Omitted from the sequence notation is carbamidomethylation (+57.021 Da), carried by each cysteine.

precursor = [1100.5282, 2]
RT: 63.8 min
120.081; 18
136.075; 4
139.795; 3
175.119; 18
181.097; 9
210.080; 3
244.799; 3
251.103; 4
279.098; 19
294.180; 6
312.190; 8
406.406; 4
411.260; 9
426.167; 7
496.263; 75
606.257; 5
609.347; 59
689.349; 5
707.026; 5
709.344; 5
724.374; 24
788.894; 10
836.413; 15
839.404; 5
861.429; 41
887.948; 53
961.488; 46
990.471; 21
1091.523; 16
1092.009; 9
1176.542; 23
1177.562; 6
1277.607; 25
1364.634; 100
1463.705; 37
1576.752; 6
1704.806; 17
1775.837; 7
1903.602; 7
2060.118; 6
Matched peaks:
mz,ion
175.119,y1
496.263,y4
609.347,y5
724.374,y6
861.429,y7
990.471,y8
1176.542,y9
1277.607,y10
1364.634,y11
1463.705,y12
788.894,y13^2
839.404,y14^2
887.948,y15^2
961.488,y16^2
279.098,b2
426.167,b3
836.413,b7
1704.806,b14
606.257,b5-H2O
251.103,a2
1091.523,parent-H2O^2
1092.009,parent-NH3^2
294.180,int(PTL-H2O)
312.190,int(PTL)
411.260,int(PTLV)
120.081,imm(F)
136.075,imm(Y)
Sequence: YDFPTLVSTWEHDLPSHR
Assignment confidence: confident
Molecular formula: C101H142N26O30
Precursor mass error: +1.5 ppm
Precursor neutral mass: 2199.042 Da
Residues the ladder does not order: Y1-D2, P15-H17

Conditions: Sample source (organism): Homo sapiens. Proteolytic enzyme: trypsin. Which fragmentation method? HCD.